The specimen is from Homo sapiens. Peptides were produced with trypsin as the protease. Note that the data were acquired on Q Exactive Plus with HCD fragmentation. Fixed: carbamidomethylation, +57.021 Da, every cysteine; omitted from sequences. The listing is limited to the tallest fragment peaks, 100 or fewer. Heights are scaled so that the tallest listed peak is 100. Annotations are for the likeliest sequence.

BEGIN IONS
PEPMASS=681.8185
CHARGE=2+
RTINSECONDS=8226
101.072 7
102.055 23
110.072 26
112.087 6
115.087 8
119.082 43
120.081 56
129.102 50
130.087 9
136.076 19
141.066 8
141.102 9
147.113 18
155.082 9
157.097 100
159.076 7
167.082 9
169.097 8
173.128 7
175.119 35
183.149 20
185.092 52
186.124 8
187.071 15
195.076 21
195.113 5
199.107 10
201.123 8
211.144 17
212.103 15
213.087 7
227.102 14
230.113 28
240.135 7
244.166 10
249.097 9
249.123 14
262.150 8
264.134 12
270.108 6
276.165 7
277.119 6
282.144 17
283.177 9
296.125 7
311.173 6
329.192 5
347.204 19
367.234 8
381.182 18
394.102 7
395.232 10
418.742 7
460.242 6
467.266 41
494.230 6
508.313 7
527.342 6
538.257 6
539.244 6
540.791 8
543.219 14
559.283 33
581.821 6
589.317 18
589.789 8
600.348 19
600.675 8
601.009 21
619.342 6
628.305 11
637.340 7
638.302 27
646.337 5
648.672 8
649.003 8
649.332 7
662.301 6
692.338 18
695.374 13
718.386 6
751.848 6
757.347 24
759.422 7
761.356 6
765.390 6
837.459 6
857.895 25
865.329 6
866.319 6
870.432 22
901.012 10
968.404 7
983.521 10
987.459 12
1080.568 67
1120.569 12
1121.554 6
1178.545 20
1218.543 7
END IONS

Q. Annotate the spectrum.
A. 175.12: y1 +R; 276.17: y2 +T; 347.20: y3 +A; 559.28: y5 +PD; 968.40: y8 +LES[Phospho]; 1178.55: y10 +PL; 638.30: y11^2 +P; 185.09: b2 +SP; 282.14: b3 +P; 395.23: b4 +L; 508.31: b5 +L; 329.19: y3-18; 628.31: y6-98; 757.35: y7-98; 870.43: y8-98; 983.52: y9-98; 1080.57: y10-98; 540.79: y10-98^2; 589.32: y11-98^2; 167.08: b2-18; 264.13: b3-18; 619.34: b6-18; 157.10: a2; 367.23: a4; 394.10: int. ES[Phospho]P; 102.06: imm. E; 112.09: imm. R-17

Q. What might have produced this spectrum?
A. SPPLLES[Phospho]PDATR (confidence 99%)